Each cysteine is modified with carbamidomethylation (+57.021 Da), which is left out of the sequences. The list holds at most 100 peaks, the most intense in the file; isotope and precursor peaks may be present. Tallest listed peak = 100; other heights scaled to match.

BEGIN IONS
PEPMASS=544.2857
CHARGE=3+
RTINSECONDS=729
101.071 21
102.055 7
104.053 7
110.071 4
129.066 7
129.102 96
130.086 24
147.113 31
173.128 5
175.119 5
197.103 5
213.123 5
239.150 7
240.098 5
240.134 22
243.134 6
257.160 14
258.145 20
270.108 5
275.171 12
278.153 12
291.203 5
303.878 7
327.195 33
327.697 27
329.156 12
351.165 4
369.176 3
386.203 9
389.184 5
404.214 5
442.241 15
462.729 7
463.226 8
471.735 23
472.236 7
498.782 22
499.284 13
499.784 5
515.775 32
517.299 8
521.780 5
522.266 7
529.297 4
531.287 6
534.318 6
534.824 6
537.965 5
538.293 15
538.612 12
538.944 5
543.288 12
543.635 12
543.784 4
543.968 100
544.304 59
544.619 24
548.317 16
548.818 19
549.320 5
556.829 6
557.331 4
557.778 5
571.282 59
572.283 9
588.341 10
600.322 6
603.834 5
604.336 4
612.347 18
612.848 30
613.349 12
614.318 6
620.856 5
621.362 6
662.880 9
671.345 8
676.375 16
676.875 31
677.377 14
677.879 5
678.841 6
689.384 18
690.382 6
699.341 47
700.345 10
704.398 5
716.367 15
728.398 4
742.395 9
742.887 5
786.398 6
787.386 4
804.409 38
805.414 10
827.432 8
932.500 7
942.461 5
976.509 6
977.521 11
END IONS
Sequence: GRDLEQKDTALEQK - 0.99
Elemental formula: C67H115N21O26
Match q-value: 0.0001
From protein: Microtubule-associated protein 1A (MAP1A, P78559)
Location: 1412-1425
Peak labels: immonium Q (101.071), immonium E (102.055), y1-H2O (129.102), y1-NH3 (130.086), y1 (147.113), b2-NH3 (197.103), internal LE (243.134), y2-H2O (257.160), y2-NH3 (258.145), y2 (275.171), b3 (329.156), y3-H2O (386.203), y3 (404.214), b4 (442.241), b8-H2O++ (462.729), b8-NH3++ (463.226), b8++ (471.735), b8++ M+1 (472.236), y4-H2O (499.284), y4 (517.299), y9-H2O++ (521.780), precursor-NH3+++ (538.612), precursor-NH3+++ M+1 (538.944), a5 (543.288), b10++ (557.778), b5 (571.282), b5 M+1 (572.283), y5 (588.341), b11++ (614.318), a6 (671.345), b12++ (678.841), y6 (689.384), y6 M+1 (690.382), b6 (699.341), b6 M+1 (700.345), y7-H2O (786.398), y7-NH3 (787.386), y7 (804.409), y7 M+1 (805.414), b7 (827.432), y8 (932.500), b8 (942.461)

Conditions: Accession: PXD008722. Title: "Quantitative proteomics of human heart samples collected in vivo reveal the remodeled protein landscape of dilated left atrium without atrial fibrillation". Organism(s): Homo sapiens. The digestion used trypsin. Fragmentation was carried out by HCD, with Q Exactive as the instrument.